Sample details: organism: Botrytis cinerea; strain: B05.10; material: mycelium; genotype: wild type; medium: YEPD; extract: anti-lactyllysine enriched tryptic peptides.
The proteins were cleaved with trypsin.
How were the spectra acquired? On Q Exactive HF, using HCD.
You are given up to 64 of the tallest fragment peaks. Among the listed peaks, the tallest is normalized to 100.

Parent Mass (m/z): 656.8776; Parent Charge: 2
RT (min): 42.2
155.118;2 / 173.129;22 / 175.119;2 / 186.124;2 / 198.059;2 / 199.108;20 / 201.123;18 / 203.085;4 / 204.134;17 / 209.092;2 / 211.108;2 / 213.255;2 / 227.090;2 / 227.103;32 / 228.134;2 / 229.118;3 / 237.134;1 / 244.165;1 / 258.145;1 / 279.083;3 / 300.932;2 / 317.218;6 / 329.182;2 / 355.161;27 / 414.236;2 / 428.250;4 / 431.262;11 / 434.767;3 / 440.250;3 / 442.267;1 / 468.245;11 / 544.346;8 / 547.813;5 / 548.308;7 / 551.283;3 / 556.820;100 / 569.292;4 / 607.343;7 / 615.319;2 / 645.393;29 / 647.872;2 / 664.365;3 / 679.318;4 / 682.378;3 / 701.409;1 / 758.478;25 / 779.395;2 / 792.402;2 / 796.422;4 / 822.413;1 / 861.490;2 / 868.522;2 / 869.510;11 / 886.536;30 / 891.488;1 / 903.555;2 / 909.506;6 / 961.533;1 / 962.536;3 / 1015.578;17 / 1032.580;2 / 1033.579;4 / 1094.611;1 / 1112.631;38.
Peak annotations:
556.820 y10^2
1112.631 y10
227.103 internal-PE
886.536 y8
645.393 y6
355.161 internal-PEQ
758.478 y7
173.129 a2
199.108 internal-TP
201.123 b2
204.134 y2
1015.578 y9
869.510 y8-NH3
431.262 y4
468.245 internal-PEQI
544.346 y5
548.308 y10-NH3^2
607.343 y11^2
317.218 y3
547.813 y10-H2O^2
569.292 internal-PEQIT
682.378 internal-PEQITI
434.767 y8-H2O^2
186.124 y2-H2O
414.236 y4-NH3
868.522 y8-H2O
329.182 internal-TIN
647.872 p-H2O^2
228.134 internal-IN
209.092 internal-PE-H2O
442.267 internal-ITIN
What it could be:
#1 VTPEQITINIGK, confident
PTMs: none
Elemental formula: C58H101N15O19
Calculated monoisotopic mass: 1311.7398 Da
Intensity explained: 86%
Bonds covered: 10 of 11
Residues the ladder does not order: G11-K12